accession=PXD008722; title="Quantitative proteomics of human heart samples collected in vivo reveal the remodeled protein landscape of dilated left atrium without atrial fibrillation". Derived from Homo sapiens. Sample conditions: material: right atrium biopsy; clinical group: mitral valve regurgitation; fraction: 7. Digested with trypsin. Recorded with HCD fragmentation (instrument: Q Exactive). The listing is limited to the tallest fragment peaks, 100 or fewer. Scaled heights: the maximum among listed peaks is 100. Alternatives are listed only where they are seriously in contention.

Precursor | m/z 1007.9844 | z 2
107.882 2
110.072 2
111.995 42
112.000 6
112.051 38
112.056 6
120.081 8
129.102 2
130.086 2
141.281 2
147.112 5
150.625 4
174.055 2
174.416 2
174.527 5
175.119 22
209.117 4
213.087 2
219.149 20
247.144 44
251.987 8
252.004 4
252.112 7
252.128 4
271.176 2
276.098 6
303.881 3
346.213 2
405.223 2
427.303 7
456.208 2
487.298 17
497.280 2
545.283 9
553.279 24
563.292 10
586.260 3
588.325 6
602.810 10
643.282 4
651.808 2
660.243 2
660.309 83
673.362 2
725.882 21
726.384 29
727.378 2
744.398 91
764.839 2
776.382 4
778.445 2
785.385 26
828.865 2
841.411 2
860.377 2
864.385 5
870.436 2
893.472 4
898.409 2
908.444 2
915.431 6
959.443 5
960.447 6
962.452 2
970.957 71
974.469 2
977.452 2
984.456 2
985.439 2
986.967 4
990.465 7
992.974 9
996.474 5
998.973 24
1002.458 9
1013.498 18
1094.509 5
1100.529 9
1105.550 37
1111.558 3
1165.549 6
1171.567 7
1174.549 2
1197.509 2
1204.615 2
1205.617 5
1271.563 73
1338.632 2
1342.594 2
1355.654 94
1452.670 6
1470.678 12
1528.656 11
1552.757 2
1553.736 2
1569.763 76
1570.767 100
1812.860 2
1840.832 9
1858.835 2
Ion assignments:
175.119 y(1)
487.298 y(4)
673.362 y(6)
744.398 y(7)
1013.498 y(10)
1100.529 y(11)
1171.567 y(12)
1355.654 y(14)
1470.678 y(15)
870.436 y(17) 2+
276.098 b(2)
545.283 b(4)
660.309 b(5)
915.431 b(8)
1002.458 b(9)
1271.563 b(12)
1342.594 b(13)
1528.656 b(15)
764.839 b(15) 2+
828.865 b(16) 2+
864.385 b(17) 2+
1840.832 b(18)
271.176 y(2)-NH3
726.384 y(7)-H2O
727.378 y(7)-NH3
841.411 y(8)-H2O
996.474 y(10)-NH3
1338.632 y(14)-NH3
1452.670 y(15)-H2O
970.957 y(18)-NH3 2+
643.282 b(5)-NH3
898.409 b(8)-NH3
984.456 b(9)-H2O
985.439 b(9)-NH3
974.469 a(9)
998.973 precursor-H2O 2+
213.087 int. DP
Best candidate: GW[Dioxidation]LRDPSASPGDAGEQAIR - 0.90
Monoisotopic mass: 2013.9504 Da; Bond coverage: 12 of 18; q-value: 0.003; Protein match: Vinculin (VCL, P18206); Position in protein: 282-300; Organism: Homo sapiens; Neutral mass: 2013.954 Da; Residues whose order the peaks leave open: G1-W2, L3-R4, P6-S7, P10-D12, G14-E15